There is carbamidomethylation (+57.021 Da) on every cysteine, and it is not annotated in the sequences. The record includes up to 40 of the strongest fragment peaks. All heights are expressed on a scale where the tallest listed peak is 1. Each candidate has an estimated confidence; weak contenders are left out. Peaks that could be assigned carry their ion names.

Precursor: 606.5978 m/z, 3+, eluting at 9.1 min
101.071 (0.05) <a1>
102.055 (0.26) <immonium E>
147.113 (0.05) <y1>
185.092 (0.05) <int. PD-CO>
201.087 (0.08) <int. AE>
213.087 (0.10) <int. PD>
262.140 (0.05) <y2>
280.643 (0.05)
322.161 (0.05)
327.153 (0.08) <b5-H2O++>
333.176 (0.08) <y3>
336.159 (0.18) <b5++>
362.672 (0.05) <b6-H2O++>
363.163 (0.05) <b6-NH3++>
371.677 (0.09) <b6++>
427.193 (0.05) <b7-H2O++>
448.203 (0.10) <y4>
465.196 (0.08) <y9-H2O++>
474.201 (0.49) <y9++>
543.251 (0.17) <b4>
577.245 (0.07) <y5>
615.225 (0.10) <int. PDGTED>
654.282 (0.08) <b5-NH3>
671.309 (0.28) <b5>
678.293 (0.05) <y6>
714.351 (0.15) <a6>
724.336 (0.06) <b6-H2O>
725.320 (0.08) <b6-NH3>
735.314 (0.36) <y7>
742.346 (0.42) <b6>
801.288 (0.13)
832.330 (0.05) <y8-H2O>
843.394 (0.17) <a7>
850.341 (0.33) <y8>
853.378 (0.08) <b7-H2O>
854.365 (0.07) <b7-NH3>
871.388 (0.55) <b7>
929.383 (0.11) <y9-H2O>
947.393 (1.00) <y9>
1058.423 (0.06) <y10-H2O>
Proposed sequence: QREEQAEPDGTEDADK
Posterior probability: 0.99
Elemental formula: C71H112N22O34
Monoisotopic mass: 1816.7711 Da
Precursor error: +0.2 ppm
Bond coverage: 12 of 15
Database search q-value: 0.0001
Protein: Myosin-6 (MYH6, P13533)
Residues: 369-384
Organism: Homo sapiens
Order taken from the database: Q1-E4

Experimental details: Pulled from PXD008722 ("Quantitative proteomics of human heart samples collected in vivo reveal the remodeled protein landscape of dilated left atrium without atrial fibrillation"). Biological source: Homo sapiens. Sample details: material: right atrium biopsy; clinical group: mitral valve regurgitation; fraction: 5. The protease used was trypsin. Note that the data were acquired on Q Exactive with HCD fragmentation.